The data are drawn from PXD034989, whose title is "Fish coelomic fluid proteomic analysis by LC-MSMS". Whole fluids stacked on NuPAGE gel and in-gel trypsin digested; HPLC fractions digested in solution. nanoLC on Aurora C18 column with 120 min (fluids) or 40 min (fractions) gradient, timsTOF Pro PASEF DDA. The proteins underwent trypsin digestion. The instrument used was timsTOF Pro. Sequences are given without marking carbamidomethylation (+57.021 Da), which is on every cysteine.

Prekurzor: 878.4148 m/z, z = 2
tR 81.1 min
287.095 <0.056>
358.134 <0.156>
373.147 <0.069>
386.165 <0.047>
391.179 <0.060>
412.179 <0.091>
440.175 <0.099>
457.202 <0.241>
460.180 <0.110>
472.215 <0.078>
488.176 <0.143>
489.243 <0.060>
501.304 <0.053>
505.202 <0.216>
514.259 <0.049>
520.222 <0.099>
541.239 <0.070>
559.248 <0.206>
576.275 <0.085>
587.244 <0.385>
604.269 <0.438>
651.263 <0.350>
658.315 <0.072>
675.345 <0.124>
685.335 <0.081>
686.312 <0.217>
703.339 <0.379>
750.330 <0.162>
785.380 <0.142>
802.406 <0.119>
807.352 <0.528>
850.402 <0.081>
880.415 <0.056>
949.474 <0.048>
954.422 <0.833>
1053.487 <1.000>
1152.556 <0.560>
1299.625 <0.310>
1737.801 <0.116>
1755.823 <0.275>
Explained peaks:
| m/z | ion |
|---|---|
| 391.18 | y3 +DEK |
| 520.22 | y4 +E |
| 651.26 | y5 +M |
| 750.33 | y6 +V |
| 807.35 | y7 +G |
| 954.42 | y8 +F |
| 1053.49 | y9 +V |
| 1152.56 | y10 +V |
| 1299.63 | y11 +F |
| 386.17 | b4 |
| 457.20 | b5 +A |
| 604.27 | b6 +F |
| 703.34 | b7 +V |
| 802.41 | b8 +V |
| 949.47 | b9 +F |
| 440.18 | b5-NH3 |
| 587.24 | b6-NH3 |
| 686.31 | b7-NH3 |
| 785.38 | b8-NH3 |
| 576.28 | a6 |
| 675.35 | a7 |
| 1755.82 | precursor |
| 287.10 | internal-DGN |
| 358.13 | internal-DGNA |
Best match: VDGNAFVVFGVMEDEK
Assignment confidence: 99%
Other candidates: none in contention
Theoretical neutral mass: 1754.8185 Da
Bonds covered: 10 of 15
Observed mass: 1754.815 Da